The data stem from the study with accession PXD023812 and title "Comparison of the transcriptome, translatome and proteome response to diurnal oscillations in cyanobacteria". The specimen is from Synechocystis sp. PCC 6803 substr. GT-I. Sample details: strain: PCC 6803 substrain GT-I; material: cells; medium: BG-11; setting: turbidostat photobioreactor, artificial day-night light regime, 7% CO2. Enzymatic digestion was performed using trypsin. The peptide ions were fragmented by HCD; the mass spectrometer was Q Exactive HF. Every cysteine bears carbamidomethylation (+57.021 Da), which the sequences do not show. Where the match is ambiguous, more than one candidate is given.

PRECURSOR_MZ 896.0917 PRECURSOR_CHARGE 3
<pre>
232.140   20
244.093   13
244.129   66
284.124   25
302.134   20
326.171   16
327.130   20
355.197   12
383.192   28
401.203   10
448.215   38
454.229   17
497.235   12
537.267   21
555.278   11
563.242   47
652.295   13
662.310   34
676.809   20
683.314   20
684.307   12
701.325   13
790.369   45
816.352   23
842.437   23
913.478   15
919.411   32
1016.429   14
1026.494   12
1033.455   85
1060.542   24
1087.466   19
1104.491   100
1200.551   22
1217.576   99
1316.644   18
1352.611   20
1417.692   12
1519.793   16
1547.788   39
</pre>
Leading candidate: EATVNWDPIDQTVLANEQVDSEGR [0.99]
Mass error: +0.5 ppm | Explained intensity: 75% | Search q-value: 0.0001 | From protein: Leucine--tRNA ligase (leuS, P73274) | Measured neutral mass: 2685.253 Da | Order taken from the database: E1-T3, N5-W6, P8-I9, D10-Q11, S21-E22, G23-R24
Peak identities:
  1104.49 y10
  1217.58 y11
  1033.46 y9
  563.24 y5
  790.37 y7
  448.22 y4
  662.31 y6
  919.41 y8
  383.19 b4-H2O
  284.12 b3-H2O
  816.35 b7
  1200.55 y11-NH3
  232.14 y2
  1352.61 b12-H2O
  302.13 b3
  683.31 b6-H2O
  1087.47 y10-NH3
  1316.64 y12
  454.23 internal PIDQ
  326.17 internal DPI
  1016.43 y9-NH3
  244.09 internal DQ
  701.33 b6
  1026.49 b9
  1417.69 y13
  497.24 b5-H2O
  555.28 internal PIDQT
  401.20 b4